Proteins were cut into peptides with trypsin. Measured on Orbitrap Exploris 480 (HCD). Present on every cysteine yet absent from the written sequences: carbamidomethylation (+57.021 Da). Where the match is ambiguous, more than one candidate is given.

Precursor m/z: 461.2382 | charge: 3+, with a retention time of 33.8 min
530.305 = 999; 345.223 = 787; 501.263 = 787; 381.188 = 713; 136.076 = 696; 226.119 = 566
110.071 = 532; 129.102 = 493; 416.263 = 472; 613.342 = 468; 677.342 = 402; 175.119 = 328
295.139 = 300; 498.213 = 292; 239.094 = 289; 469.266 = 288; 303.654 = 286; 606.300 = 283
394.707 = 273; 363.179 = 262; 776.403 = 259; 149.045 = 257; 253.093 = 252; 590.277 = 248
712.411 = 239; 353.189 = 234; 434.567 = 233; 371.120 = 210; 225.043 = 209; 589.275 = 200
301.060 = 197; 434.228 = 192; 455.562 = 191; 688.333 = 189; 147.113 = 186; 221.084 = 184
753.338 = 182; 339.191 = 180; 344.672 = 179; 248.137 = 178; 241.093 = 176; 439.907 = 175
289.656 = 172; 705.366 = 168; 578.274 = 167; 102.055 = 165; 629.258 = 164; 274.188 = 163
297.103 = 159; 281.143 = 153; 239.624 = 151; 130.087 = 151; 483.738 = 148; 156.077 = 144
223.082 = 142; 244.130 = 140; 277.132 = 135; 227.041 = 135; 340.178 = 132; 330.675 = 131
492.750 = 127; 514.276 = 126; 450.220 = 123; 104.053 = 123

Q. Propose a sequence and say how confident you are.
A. KDHPQVM(ox)NAAVR
Est. probability: 99%
Lower-ranked matches: none close

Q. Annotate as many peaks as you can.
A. [(104.053, "imm(M)"), (110.071, "imm(H)"), (175.119, "y1"), (226.119, "b2-H2O"), (239.624, "b4(2+)"), (244.130, "b2"), (253.093, "DH internal"), (274.188, "y2"), (295.139, "b5-NH3(2+)"), (303.654, "b5(2+)"), (344.672, "b6-NH3(2+)"), (345.223, "y3"), (353.189, "b6(2+)"), (363.179, "b3-H2O"), (381.188, "b3"), (416.263, "y4"), (439.907, "prec-CH4SO(3+)"), (455.562, "prec-NH3(3+)"), (469.266, "y9-CH4SO(2+)"), (492.750, "y9-NH3(2+)"), (501.263, "y9(2+)"), (530.305, "y5"), (589.275, "b5-NH3"), (606.300, "b5"), (613.342, "y6-CH4SO"), (677.342, "y6"), (705.366, "b6"), (712.411, "y7-CH4SO"), (776.403, "y7")]
Probable second peptide in the scan: VHNM(ox)MYENAEK, charge 3, m/z 461.20; its peaks: y1 147.113, b4 498.213, y5 590.277, b5 629.258, y6 753.338